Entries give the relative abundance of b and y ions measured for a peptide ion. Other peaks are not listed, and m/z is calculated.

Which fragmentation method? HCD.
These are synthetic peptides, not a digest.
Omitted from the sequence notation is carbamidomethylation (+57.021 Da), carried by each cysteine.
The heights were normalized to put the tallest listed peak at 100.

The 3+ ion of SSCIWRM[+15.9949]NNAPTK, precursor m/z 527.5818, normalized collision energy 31
147.113  16 = y1 | 175.071  32 = b2 | 248.160  5 = y2 | 335.102  16 = b3 | 345.213  37 = y3 | 416.250  11 = y4
474.240  21 = y8++ | 567.280  100 = y9++ | 623.822  74 = y10++ | 703.837  84 = y11++ | 747.353  21 = y12++

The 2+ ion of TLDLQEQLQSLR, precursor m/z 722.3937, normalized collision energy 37
175.119  31 = y1 | 215.139  48 = b2 | 288.203  8 = y2 | 330.166  100 = b3 | 375.235  33 = y3 | 443.250  6 = b4
503.294  29 = y4 | 571.309  1 = b5 | 616.378  31 = y5 | 700.351  1 = b6 | 744.436  51 = y6 | 873.479  88 = y7
1001.537  76 = y8 | 1114.621  35 = y9 | 1229.648  70 = y10

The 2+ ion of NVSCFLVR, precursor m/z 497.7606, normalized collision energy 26
175.119  3 = y1 | 214.119  22 = b2 | 274.187  2 = y2 | 301.151  2 = b3 | 387.271  2 = y3 | 391.205  2 = y6++
440.739  2 = y7++ | 534.340  6 = y4 | 694.370  11 = y5 | 781.403  100 = y6 | 880.471  1 = y7

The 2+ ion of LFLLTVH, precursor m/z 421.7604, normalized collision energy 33
156.077  100 = y1 | 255.145  29 = y2 | 261.160  36 = b2 | 356.193  26 = y3 | 374.244  4 = b3 | 469.277  24 = y4
582.361  37 = y5 | 729.429  10 = y6

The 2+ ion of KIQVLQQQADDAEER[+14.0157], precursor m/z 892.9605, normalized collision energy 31
189.135  16 = y1 | 318.177  31 = y2 | 370.245  28 = b3 | 469.313  14 = b4 | 518.257  48 = y4 | 582.397  38 = b5
633.284  42 = y5 | 710.456  7 = b6 | 748.311  12 = y6 | 819.348  40 = y7 | 947.406  47 = y8 | 1075.465  62 = y9
1203.524  97 = y10 | 1316.608  100 = y11 | 1415.676  47 = y12 | 1543.735  12 = y13

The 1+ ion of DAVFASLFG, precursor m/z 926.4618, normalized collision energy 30
187.071  24 = b2 | 223.108  16 = y2 | 286.140  100 = b3 | 336.192  2 = y3 | 423.224  1 = y4 | 433.208  36 = b4
494.261  2 = y5 | 504.245  23 = b5 | 591.277  15 = b6 | 641.329  4 = y6 | 704.361  3 = b7

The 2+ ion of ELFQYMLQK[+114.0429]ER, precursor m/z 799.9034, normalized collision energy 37
175.119  24 = y1 | 243.134  38 = b2 | 304.162  11 = y2 | 390.202  7 = b3 | 518.261  3 = b4 | 546.299  21 = y3
674.358  38 = y4 | 681.324  3 = b5 | 787.442  59 = y5 | 918.483  90 = y6 | 1081.546  100 = y7 | 1209.604  39 = y8
1356.673  17 = y9

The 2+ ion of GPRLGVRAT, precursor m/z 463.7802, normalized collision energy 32
120.066  29 = y1 | 155.081  19 = b2 | 191.103  13 = y2 | 311.183  26 = b3 | 347.204  6 = y3 | 368.732  100 = b7++
386.743  10 = y7++ | 404.251  32 = b8++ | 424.267  29 = b4 | 435.269  16 = y8++ | 481.288  13 = b5 | 503.294  77 = y5
580.357  39 = b6 | 616.378  94 = y6

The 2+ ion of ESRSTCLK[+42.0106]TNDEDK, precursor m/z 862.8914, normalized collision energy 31
147.113  33 = y1 | 262.140  62 = y2 | 391.182  42 = y3 | 506.209  21 = y4 | 561.263  6 = b5 | 620.252  31 = y5
721.300  62 = y6 | 798.370  61 = y13++ | 834.377  40 = b7 | 891.405  19 = y7 | 1004.490  100 = y8 | 1105.531  25 = b9
1164.520  7 = y9 | 1219.574  25 = b10 | 1334.600  55 = b11 | 1463.643  37 = b12 | 1578.670  37 = b13

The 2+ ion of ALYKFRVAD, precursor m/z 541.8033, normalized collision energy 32
134.045  3 = y1 | 185.128  28 = b2 | 205.082  3 = y2 | 348.192  2 = b3 | 368.211  18 = y6++ | 390.232  11 = b6++
439.766  7 = b7++ | 449.743  60 = y7++ | 460.251  12 = y4 | 475.285  7 = b8++ | 506.285  19 = y8++ | 607.320  100 = y5
623.355  2 = b5 | 735.415  78 = y6 | 779.456  3 = b6 | 878.525  1 = b7 | 898.478  93 = y7 | 1011.562  3 = y8

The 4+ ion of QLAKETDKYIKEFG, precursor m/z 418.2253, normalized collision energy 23
223.108  19 = y2 | 378.700  19 = y6++ | 442.747  19 = y7++ | 453.238  56 = y11+++ | 476.917  100 = y12+++ | 480.245  50 = y4
500.261  19 = y8++ | 514.612  31 = y13+++ | 550.785  38 = y9++ | 593.329  25 = y5 | 615.306  25 = y10++ | 756.393  12 = y6

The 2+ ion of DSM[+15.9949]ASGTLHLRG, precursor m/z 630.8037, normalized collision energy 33
203.066  13 = b2 | 232.140  19 = y2 | 345.224  27 = y3 | 348.711  1 = y6++ | 350.102  52 = b3 | 377.222  3 = y7++
420.738  10 = y8++ | 421.139  13 = b4 | 456.257  10 = y9++ | 482.283  45 = y4 | 508.171  4 = b5 | 529.774  20 = y10++
573.290  13 = y11++ | 593.288  4 = b11++ | 595.367  23 = y5 | 666.240  2 = b7 | 696.415  17 = y6 | 753.437  74 = y7
840.469  100 = y8 | 911.506  76 = y9 | 916.383  3 = b9 | 1058.541  2 = y10

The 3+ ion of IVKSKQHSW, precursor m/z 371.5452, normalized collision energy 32
205.097  57 = y1 | 213.160  6 = b2 | 292.129  59 = y2 | 386.690  5 = y6++ | 429.188  56 = y3 | 450.738  53 = y7++
454.769  2 = b8++ | 500.272  30 = y8++ | 557.247  12 = y4 | 685.342  18 = y5 | 772.374  100 = y6 | 900.469  14 = y7